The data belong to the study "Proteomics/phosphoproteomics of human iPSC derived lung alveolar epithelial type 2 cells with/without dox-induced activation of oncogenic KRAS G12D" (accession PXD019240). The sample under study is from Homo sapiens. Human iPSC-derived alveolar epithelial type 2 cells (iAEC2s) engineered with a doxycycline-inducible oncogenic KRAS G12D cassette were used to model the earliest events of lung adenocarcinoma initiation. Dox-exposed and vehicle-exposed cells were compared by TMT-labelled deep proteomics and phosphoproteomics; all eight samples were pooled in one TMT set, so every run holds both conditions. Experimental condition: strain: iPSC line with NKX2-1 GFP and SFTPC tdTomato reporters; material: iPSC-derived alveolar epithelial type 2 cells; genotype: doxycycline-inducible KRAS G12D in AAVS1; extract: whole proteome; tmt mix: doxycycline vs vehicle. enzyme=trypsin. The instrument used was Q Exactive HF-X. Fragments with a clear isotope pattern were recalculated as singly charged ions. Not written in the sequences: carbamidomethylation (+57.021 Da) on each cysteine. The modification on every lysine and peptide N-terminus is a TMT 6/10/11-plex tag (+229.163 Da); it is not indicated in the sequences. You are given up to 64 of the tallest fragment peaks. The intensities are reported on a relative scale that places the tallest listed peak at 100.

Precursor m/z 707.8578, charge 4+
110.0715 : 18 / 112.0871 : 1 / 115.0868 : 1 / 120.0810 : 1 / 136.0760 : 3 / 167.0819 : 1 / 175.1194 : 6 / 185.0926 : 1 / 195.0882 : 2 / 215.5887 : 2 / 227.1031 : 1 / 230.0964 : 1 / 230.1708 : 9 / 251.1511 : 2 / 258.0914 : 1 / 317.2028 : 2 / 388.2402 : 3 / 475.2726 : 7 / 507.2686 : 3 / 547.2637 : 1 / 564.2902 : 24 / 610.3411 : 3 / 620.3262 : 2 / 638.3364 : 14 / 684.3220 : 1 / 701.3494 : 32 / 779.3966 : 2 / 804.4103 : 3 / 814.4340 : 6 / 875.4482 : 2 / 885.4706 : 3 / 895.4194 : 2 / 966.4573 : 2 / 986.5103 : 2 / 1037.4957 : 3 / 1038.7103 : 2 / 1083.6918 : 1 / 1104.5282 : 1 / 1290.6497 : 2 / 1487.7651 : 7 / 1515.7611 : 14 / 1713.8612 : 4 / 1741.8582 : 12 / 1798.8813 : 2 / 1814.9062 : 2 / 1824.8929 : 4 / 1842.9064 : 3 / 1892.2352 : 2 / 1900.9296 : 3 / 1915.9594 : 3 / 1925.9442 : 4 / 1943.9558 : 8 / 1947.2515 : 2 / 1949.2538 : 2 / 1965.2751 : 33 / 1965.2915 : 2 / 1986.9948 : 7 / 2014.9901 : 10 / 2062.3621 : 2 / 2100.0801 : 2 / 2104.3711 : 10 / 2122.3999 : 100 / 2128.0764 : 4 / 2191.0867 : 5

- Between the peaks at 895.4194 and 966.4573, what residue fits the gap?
  For a gap of 71.0379, the match is alanine (A), with residue mass 71.0371.

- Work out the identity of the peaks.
  701.3494 -> y6 | 564.2902 -> y5 | 110.0715 -> Imm-H | 638.3364 -> b4 | 1515.7611 -> b13 | 1741.8582 -> b15 | 2014.9901 -> b18 | 230.1708 -> cleaved tag | 1943.9558 -> b17 | 475.2726 -> b3 | 1986.9948 -> a18 | 1487.7651 -> a13 | 814.4340 -> y7 | 175.1194 -> y1 | 2191.0867 -> y21 | 1925.9442 -> b17-H2O | 1713.8612 -> a15 | 1824.8929 -> b16-H2O | 2128.0764 -> b19 | 1842.9064 -> b16 | 136.0760 -> Imm-Y | 610.3411 -> a4 | 1915.9594 -> a17 | 507.2686 -> y4 | 885.4706 -> y8 | 1037.4957 -> b8 | 388.2402 -> b2 | 966.4573 -> b7 | 1290.6497 -> b10 | 986.5103 -> y9 | 2100.0801 -> a19 | 195.0882 -> internal HG | 1814.9062 -> a16 | 620.3262 -> b4-H2O | 895.4194 -> b6 | 317.2028 -> b1 | 251.1511 -> internal LH | 227.1031 -> internal PE | 684.3220 -> y6-NH3 | 120.0810 -> Imm-F | 258.0914 -> internal PC | 547.2637 -> y5-NH3 | 112.0871 -> Imm-R-NH3 | 230.0964 -> internal PC-CO

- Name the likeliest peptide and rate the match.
  SASYPCAAPRPGAPETTALHGGFQR (confidence 99%)

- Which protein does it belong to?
  Autophagy-related protein 9A (ATG9A, Q7Z3C6), residues 759 to 783.